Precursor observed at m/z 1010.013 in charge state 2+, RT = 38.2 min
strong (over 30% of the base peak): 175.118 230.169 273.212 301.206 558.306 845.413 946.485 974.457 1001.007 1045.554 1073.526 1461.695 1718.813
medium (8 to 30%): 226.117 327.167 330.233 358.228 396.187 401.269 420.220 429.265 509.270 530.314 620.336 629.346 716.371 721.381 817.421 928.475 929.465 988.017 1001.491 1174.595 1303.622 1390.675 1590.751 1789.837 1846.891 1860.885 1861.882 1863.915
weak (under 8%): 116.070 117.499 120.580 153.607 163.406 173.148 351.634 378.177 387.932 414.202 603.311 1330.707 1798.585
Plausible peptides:
* (tmt)-AGAEASEEVPQTSLSSAR: 0.99
Modifications: a TMT 6/10/11-plex tag on the N-terminus
Molecular formula: C80[13C]4H140N23[15N]O33
Calculated mass: 2018.0119 Da
Intensity explained: 80%
Cleavages seen: 13 of 17
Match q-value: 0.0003
From protein: GRB10-interacting GYF protein 2 (Gigyf2, Q6Y7W8)
Taxon: Mus musculus
Observed mass: 2018.011 Da
Residues the ladder does not order: P10-Q11, S13-L14, S15-A17
Peak assignments: {"175.118": "y1", "226.117": "PQ internal", "230.169": "cleaved tag", "273.212": "a1", "301.206": "b1", "327.167": "PQT internal", "330.233": "a2", "358.228": "b2", "401.269": "a3", "420.220": "y4", "429.265": "b3", "530.314": "a4", "558.306": "b4", "603.311": "y6-NH3", "620.336": "y6", "629.346": "b5", "716.371": "b6", "721.381": "y7", "817.421": "a7", "845.413": "b7", "928.475": "y9-H2O", "929.465": "y9-NH3", "946.485": "y9", "974.457": "b8", "1001.007": "parent-H2O 2+", "1001.491": "parent-NH3 2+", "1045.554": "y10", "1073.526": "b9", "1174.595": "y11", "1390.675": "y13", "1590.751": "y15", "1718.813": "y17"}

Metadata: The study covers Homo sapiens and Mus musculus. Sample details: method: TMT isobaric labelling, high pH reversed-phase fractionation, nanoLC-MS/MS DDA; fraction: fraction 3. Digested with trypsin. Ions fragmented via HCD.